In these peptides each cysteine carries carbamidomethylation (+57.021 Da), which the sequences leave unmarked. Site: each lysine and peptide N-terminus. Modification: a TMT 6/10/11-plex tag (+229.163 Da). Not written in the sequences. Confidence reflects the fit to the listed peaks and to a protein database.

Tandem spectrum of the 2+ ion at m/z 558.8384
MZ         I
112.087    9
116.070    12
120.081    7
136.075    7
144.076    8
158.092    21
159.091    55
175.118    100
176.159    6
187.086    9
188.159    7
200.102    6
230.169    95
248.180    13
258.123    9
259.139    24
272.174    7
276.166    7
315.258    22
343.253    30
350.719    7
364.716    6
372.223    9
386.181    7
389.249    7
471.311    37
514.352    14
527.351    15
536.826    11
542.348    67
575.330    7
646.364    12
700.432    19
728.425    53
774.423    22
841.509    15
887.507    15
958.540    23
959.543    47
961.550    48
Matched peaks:
175.118,y1+
276.166,y2+
389.249,y3+
575.330,y4+
646.364,y5+
774.423,y6+
343.253,b1+
471.311,b2+
542.348,b3+
728.425,b4+
841.509,b5+
158.092,y1-NH3+
259.139,y2-NH3+
372.223,y3-NH3+
315.258,a1+
514.352,a3+
700.432,a4+
200.102,int QA
258.123,int AW
386.181,int QAW
112.087,R-NH3 immonium
159.091,W immonium
230.169,intact tag
Potential peptides: {"LQAWLTR": 0.99}
Elemental formula: C49[13C]4H86N13[15N]O12
Monoisotopic mass: 1115.6654 Da
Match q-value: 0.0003
Protein: E3 ubiquitin-protein ligase UBR4 (Ubr4, A2AN08)
Protein's organism: Mus musculus
Precursor neutral mass: 1115.662 Da

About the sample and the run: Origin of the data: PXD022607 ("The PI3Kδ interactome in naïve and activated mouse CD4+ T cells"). Sample source (organism): Mus musculus. Sample details: material: CD4+ T cell blasts; extract: streptavidin affinity purification; mixed: p110δ-AviTag vs control pull-down, unstimulated vs TCR-stimulated. Protein cleavage by trypsin. Which instrument and fragmentation? Q Exactive Plus and HCD.